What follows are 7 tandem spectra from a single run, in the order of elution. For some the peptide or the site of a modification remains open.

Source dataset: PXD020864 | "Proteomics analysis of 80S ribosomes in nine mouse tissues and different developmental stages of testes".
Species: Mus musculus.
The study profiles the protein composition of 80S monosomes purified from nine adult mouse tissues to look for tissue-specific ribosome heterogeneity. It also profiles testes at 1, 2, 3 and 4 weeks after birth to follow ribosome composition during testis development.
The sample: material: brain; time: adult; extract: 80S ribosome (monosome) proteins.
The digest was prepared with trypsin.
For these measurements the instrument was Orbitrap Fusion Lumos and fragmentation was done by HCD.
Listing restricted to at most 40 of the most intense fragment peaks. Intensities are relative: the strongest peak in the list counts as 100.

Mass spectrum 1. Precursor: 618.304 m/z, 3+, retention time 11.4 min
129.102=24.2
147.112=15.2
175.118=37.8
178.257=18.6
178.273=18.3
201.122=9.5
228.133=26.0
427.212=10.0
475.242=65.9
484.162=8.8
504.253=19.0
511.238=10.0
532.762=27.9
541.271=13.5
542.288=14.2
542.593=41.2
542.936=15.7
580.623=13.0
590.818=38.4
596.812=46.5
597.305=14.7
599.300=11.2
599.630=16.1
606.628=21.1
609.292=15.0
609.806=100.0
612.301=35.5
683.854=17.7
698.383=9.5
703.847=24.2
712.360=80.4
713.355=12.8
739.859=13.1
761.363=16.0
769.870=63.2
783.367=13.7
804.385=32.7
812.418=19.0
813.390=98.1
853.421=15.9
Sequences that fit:
* GGLSDGEGPPGGRGEAQRR, strong
Intensity explained: 51% | Bonds covered: 8 of 18 | Source protein: Synaptic vesicle glycoprotein 2A (Sv2a, Q9JIS5) | Species: Mus musculus
Fragment assignments: y1 at 175.118 | y10++ at 542.288 | y11++ at 590.818 | y13++ at 683.854 | y14++ at 712.360 | y15++ at 769.870 | y16++ at 813.390 | y16+++ at 542.593 | y18+++ at 599.300 | b3 at 228.133 | y14-NH3++ at 703.847 | y15-NH3++ at 761.363 | y16-H2O++ at 804.385 | precursor-H2O+++ at 612.301 | internal-LS at 201.122 | y18+++ iso1 at 599.630

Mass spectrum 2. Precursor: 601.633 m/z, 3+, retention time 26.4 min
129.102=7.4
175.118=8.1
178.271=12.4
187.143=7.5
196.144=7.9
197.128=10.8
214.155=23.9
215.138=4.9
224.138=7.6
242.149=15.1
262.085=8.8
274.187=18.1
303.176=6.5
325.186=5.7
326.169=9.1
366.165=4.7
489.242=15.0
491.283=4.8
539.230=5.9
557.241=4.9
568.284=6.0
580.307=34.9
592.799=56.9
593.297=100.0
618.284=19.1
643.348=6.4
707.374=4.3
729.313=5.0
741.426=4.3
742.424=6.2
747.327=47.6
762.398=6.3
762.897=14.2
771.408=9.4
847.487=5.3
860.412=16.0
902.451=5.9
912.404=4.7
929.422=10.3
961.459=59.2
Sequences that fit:
* TC(cam)QQTWEKLHAATTK, strong
Intensity explained: 11% | Bonds covered: 5 of 14 | Source protein: V-type proton ATPase subunit C 1 (Atp6v1c1, Q9Z1G3) | Species: Mus musculus
Fragment assignments: y5 at 491.283 | y7 at 741.426 | y11++ at 643.348 | y12++ at 707.374 | y13++ at 771.408 | b2 at 262.085 | y1-H2O at 129.102 | y13-H2O++ at 762.398 | y13-NH3++ at 762.897
Probable co-eluting peptide: QITIEEGEQR (2+, m/z 601.80): y1 at 175.118 | b2 at 242.149 | y2 at 303.176 | y4 at 489.242 | y5 at 618.284 | y6 at 747.327 | y7 at 860.412 | y8 at 961.459

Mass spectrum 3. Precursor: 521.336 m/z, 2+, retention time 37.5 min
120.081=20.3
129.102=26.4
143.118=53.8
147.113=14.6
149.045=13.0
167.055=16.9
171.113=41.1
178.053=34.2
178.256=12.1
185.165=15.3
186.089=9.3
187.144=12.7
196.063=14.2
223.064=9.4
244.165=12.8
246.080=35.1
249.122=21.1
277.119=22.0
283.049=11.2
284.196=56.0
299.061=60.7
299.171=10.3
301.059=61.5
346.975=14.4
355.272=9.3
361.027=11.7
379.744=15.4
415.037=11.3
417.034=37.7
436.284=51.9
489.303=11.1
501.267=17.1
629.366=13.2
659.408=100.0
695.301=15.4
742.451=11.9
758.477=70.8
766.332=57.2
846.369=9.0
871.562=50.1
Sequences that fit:
* GILVGIKVDK, very strong
Intensity explained: 45% | Bonds covered: 5 of 9 | Source protein: Fructose-bisphosphate aldolase C (Aldoc, P05063) | Species: Mus musculus
Fragment assignments: y1 at 147.113 | y4 at 489.303 | y6 at 659.408 | y7 at 758.477 | y7++ at 379.744 | y8 at 871.562 | y8++ at 436.284 | b2 at 171.113 | b3 at 284.196 | y1-H2O at 129.102 | a2 at 143.118

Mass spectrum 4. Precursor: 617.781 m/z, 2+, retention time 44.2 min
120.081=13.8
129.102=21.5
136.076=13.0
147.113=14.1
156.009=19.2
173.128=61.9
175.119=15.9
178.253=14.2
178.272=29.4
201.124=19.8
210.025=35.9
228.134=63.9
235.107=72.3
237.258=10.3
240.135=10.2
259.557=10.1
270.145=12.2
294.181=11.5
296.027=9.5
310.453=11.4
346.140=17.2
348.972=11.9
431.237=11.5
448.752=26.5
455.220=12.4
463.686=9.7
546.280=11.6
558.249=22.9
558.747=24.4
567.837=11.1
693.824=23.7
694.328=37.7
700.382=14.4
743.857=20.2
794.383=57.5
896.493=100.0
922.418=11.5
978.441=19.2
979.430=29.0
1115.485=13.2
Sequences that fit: no peptide assigned

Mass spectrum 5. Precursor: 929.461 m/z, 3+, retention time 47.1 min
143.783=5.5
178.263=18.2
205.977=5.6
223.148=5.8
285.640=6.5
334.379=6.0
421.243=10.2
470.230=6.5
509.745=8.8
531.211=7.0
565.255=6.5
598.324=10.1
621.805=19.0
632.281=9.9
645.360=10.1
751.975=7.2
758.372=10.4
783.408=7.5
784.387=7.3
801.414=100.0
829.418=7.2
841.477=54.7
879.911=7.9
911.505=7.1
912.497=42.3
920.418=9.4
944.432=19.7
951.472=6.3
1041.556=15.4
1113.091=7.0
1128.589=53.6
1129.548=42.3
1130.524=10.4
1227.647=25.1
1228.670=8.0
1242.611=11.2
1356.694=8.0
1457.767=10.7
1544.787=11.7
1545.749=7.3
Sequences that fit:
* (ac)-ATDNSKVADGQISTEVSEAPVASDKPK, very strong
Intensity explained: 67% | Bonds covered: 14 of 26
Fragment assignments: y6 at 645.360 | y8 at 841.477 | y8++ at 421.243 | y9 at 912.497 | y10 at 1041.556 | y11 at 1128.589 | y12 at 1227.647 | y13 at 1356.694 | y14 at 1457.767 | y15 at 1544.787 | b5 at 531.211 | b7 at 758.372 | b8 at 829.418 | b9 at 944.432 | b11++ at 565.255 | b12 at 1242.611 | b12++ at 621.805 | a8 at 801.414

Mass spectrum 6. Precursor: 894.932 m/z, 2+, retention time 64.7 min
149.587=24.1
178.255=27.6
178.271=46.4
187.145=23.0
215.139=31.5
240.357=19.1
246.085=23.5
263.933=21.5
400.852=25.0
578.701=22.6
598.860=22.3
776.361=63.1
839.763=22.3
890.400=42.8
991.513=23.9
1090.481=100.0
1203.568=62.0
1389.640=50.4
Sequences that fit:
* TLGQWIAENPDC(cam)LGSK, strong
Intensity explained: 57% | Bonds covered: 6 of 15 | Source protein: Mannose-6-phosphate isomerase (Mpi, Q924M7) | Species: Mus musculus
Fragment assignments: y7 at 776.361 | y8 at 890.400 | y10 at 1090.481 | y11 at 1203.568 | y12 at 1389.640 | b2 at 215.139 | a2 at 187.145

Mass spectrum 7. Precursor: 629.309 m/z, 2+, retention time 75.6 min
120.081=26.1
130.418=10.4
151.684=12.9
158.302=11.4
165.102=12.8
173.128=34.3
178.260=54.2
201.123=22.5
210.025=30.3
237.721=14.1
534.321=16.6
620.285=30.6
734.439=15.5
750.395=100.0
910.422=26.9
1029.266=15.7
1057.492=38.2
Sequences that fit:
* SIFC(cam)PLMSFR, strong
Intensity explained: 53% | Bonds covered: 3 of 9 | Source protein: WD repeat-containing protein 13 (Wdr13, Q91V09) | Species: Mus musculus
Fragment assignments: y6 at 750.395 | y7 at 910.422 | y8 at 1057.492 | b2 at 201.123 | a2 at 173.128 | immonium F at 120.081